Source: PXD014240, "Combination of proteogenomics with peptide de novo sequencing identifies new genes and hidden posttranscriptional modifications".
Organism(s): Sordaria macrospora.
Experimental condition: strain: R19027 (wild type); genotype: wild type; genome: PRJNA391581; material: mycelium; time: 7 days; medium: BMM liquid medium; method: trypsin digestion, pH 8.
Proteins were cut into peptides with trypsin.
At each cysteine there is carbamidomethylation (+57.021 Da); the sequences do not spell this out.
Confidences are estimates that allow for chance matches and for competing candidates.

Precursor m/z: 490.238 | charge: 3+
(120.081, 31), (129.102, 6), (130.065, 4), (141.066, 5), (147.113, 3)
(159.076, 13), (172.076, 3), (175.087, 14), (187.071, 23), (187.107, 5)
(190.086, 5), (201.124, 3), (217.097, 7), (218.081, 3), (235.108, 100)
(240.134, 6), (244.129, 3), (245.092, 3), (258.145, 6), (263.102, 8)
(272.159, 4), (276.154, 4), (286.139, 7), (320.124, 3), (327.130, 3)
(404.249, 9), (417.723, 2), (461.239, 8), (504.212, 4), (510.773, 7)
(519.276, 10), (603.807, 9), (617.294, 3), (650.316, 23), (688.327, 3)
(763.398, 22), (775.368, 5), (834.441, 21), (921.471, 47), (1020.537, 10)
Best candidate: DFGEVSALMDKEK (very high)
Species: Sordaria macrospora; Residues the ladder does not order: D1-F2
Ions assigned:
a2	235.108
y8	921.471
F immonium	120.081
y5	650.316
internal GE	187.071
y6	763.398
y7	834.441
internal SA	159.076
y9	1020.537
y4	519.276
y3	404.249
y11^2	603.807
y8^2	461.239
b2	263.102
internal GEV	286.139
y9^2	510.773
y2-18	258.145
y1-18	129.102
internal SA-18	141.066
internal VS	187.107
internal MDKE	504.212
y2	276.154
internal SAL	272.159
y1	147.113
internal DK	244.129
b2-18	245.092
b3	320.124
y7^2	417.723